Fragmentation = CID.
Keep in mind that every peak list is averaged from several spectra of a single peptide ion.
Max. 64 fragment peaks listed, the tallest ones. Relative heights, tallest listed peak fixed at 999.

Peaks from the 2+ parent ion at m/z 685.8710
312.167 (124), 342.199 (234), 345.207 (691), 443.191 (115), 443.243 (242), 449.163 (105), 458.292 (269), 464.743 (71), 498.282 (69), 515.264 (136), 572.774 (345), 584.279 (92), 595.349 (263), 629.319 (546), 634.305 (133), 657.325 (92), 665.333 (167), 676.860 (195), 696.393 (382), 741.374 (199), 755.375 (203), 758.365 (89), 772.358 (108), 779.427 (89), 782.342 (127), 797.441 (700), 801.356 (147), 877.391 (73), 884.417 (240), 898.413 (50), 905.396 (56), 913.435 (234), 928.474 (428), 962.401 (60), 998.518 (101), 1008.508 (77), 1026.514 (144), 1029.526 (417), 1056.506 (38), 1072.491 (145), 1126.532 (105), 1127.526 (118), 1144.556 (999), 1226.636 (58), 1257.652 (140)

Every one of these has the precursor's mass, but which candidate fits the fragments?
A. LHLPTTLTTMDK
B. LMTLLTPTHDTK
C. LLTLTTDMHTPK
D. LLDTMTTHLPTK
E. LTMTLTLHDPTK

D; LLDTMTTHLPTK. b and y ions matched in the spectrum: 2 for A, 2 for B, 6 for C, 17 for D and 4 for E.

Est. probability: 0.99
Fragment ions:
* 342.20 = b(3)
* 345.21 = y(3)
* 443.24 = b(4)
* 449.16 = int DTMT
* 458.29 = y(4)
* 464.74 = y(8)(2+)
* 515.26 = y(9)(2+)
* 572.77 = y(10)(2+)
* 595.35 = y(5)
* 629.32 = y(11)(2+)
* 657.33 = b(6)-H2O
* 676.86 = prec-H2O(2+)
* 696.39 = y(6)
* 758.37 = b(7)-H2O
* 779.43 = y(7)-H2O
* 797.44 = y(7)
* 913.44 = b(8)
* 928.47 = y(8)
* 998.52 = a(9)
* 1008.51 = b(9)-H2O
* 1026.51 = b(9)
* 1029.53 = y(9)
* 1126.53 = y(10)-H2O
* 1127.53 = y(10)-NH3
* 1144.56 = y(10)
* 1257.65 = y(11)